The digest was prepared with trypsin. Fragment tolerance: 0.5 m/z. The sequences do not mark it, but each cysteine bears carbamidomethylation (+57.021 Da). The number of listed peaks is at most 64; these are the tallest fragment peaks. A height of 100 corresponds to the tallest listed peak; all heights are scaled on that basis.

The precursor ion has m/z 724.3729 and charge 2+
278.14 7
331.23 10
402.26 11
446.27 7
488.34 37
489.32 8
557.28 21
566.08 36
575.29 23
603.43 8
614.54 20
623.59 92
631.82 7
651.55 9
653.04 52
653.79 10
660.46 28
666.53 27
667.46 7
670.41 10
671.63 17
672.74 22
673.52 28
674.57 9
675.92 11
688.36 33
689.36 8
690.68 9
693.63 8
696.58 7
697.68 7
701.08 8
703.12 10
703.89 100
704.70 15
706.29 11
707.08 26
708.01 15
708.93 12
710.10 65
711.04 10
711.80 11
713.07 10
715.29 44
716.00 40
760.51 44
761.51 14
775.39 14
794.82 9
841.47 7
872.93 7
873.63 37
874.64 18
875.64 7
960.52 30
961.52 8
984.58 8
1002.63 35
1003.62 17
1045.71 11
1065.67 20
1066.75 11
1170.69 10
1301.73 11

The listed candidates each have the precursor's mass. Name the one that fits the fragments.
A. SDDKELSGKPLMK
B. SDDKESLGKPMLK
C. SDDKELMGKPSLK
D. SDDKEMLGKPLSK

SDDKELSGKPLMK (A).

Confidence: near certain, 99%
Peak assignments: y2 (278.14) | b4 (446.27) | y4 (488.34) | y4 isotope (489.32) | b5-H2O (557.28) | y10 2+ (566.08) | b5 (575.29) | y11 2+ (623.59) | b12 2+ (651.55) | b6-H2O (670.41) | y6 (673.52) | y6 isotope (674.57) | b6 (688.36) | b6 isotope (689.36) | p-H2O 2+ (715.29) | y7 (760.51) | y7 isotope (761.51) | b7 (775.39) | y8 (873.63) | y8 isotope (874.64) | b9 (960.52) | b9 isotope (961.52) | y9-H2O (984.58) | y9 (1002.63) | y9 isotope (1003.62) | b11 (1170.69) | b12 (1301.73)